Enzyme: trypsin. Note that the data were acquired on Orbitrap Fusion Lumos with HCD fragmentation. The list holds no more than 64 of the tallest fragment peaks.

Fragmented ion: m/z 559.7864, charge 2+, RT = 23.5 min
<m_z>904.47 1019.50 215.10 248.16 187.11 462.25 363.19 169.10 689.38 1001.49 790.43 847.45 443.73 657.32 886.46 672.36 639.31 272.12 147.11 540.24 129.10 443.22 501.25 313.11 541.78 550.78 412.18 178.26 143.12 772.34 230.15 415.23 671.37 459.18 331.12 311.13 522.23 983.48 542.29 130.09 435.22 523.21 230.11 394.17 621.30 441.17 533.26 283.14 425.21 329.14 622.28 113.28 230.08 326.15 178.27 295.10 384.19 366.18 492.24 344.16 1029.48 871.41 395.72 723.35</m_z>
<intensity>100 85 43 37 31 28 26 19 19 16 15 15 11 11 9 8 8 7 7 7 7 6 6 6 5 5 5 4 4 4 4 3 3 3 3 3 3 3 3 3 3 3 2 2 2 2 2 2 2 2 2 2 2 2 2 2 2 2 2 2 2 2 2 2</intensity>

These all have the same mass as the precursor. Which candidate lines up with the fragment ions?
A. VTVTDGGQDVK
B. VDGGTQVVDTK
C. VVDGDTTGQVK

B.

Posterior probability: 99%
What each peak is: y1 147.11, y2 248.16, y3 363.19, y4 462.25, y6 689.38, y7 790.43, y7++ 395.72, y8 847.45, y9 904.47, y10 1019.50, b2 215.10, b3 272.12, b4 329.14, b7 657.32, b9 871.41, y1-H2O 129.10, y1-NH3 130.09, y2-H2O 230.15, y6-H2O 671.37, y6-NH3 672.36, y8-H2O++ 415.23, y9-H2O 886.46, y9-H2O++ 443.73, y10-H2O 1001.49, y10-H2O++ 501.25, b4-H2O 311.13, b5-H2O 412.18, b6-H2O 540.24, b7-H2O 639.31, a2 187.11, precursor-H2O++ 550.78, int(DGG) 230.08, int(TQ) 230.11, int(DGGT) 331.12, int(GGTQ) 344.16